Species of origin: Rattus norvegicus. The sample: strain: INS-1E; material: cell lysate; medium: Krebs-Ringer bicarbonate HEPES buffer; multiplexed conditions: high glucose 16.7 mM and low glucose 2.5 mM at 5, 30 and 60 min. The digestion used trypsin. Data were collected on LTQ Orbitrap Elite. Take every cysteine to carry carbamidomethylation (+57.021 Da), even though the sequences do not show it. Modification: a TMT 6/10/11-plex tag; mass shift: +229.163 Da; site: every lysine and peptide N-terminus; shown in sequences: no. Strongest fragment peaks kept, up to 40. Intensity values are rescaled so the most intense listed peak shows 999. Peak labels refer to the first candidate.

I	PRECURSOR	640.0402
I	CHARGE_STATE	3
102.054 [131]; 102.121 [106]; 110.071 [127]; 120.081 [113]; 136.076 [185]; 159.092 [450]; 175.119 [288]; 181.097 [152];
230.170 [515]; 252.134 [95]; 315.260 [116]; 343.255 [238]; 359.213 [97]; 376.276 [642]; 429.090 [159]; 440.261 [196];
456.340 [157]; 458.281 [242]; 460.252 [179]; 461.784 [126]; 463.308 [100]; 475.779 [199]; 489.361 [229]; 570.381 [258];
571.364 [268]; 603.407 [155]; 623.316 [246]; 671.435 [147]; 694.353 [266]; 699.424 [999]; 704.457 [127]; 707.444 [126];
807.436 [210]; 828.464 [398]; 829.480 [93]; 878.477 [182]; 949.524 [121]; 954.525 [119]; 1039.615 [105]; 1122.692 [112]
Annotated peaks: y1 = 376.276, y2 = 489.361, y3 = 603.407, y4 = 704.457, b1 = 359.213, b2 = 458.281, b3 = 571.364, b4 = 699.424, b5 = 828.464, immonium E = 102.054, immonium W = 159.092, whole tag = 230.170
Best candidate: EVIQEWSLTNIK
Probability correct: 0.99
Monoisotopic mass: 1917.0977 Da | Precursor mass error: +0.6 ppm | Backbone bonds with an ion: 9 of 11 | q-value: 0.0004 | Source protein: Talin 1 (Tln1, G3V852) | Stretches of unproven order: W6-L8